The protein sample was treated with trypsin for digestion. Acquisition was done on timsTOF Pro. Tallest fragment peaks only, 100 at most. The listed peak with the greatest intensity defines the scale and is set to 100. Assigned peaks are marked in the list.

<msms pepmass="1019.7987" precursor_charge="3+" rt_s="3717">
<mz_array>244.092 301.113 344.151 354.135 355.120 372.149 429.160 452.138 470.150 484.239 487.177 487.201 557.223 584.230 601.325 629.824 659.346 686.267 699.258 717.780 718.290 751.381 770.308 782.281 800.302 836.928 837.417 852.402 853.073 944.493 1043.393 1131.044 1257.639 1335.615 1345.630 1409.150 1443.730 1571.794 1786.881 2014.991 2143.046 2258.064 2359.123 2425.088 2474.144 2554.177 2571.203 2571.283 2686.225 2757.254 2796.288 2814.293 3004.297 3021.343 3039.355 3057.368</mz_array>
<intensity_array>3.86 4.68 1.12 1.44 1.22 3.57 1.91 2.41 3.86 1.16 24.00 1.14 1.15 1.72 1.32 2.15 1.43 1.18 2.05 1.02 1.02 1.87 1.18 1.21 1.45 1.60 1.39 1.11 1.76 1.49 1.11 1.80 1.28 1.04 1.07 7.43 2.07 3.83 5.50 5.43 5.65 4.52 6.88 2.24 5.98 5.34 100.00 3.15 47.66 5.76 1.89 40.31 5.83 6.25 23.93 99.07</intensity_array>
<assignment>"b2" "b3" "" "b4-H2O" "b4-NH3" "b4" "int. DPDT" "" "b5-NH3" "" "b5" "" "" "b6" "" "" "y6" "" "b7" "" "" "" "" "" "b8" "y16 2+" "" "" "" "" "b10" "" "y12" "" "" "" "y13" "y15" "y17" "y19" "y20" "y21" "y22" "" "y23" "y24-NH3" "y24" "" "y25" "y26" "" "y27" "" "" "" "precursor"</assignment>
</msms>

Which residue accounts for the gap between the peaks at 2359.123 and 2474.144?
The spacing comes out at 115.021. That corresponds to aspartate (D), residue mass 115.027.

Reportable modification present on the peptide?
None.

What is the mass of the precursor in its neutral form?
It is 3056.374 Da, since (m/z − 1.00728) × 3 gives that value.

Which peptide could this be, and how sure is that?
{"DQGADPDTDQEVNTAGWGSLNNLGSRPDK": "firm"}

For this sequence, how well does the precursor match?
The mass error is +1.1 ppm, as the calculated m/z is 1019.7975.

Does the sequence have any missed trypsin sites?
Missed sites: 0.

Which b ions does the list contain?
b2, b3, b4, b5, b6, b7, b8 and b10.

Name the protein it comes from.
trypsin (LOC101448046, M4V2E4, Salmo salar), residues 102 to 130; it is shared, with other genes numbering 1.